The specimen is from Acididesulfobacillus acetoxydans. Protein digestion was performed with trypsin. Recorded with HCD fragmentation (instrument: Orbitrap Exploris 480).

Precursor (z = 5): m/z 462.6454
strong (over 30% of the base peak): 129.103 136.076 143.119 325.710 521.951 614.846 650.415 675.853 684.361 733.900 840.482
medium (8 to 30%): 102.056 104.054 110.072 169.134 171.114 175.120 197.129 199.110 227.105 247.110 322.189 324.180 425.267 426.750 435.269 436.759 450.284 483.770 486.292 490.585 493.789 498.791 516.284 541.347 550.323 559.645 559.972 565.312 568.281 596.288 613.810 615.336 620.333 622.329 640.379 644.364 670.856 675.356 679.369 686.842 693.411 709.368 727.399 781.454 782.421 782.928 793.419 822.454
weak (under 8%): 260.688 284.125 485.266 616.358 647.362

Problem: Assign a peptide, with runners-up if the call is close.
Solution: EYLAHLIPEGGYNAMPKLHR
Assignment confidence: 99%

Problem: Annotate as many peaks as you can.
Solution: 175.120 (y1); 425.267 (y3); 650.415 (y5); 325.710 (y5^2); 781.454 (y6); 426.750 (y7^2); 483.770 (y8^2); 565.312 (y9^2); 622.329 (y11^2); 686.842 (y12^2); 490.585 (y13^3); 727.399 (y19^3); 613.810 (y11-NH3^2); 596.288 (b5-H2O); 709.368 (b6-H2O); 822.454 (b7-H2O); 102.056 (a1); 284.125 (int. PEG); 322.189 (int. LAH); 104.054 (imm(M)); 110.072 (imm(H)); 136.076 (imm(Y))

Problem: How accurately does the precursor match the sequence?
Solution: Computed m/z 462.6430, giving +5.2 ppm error.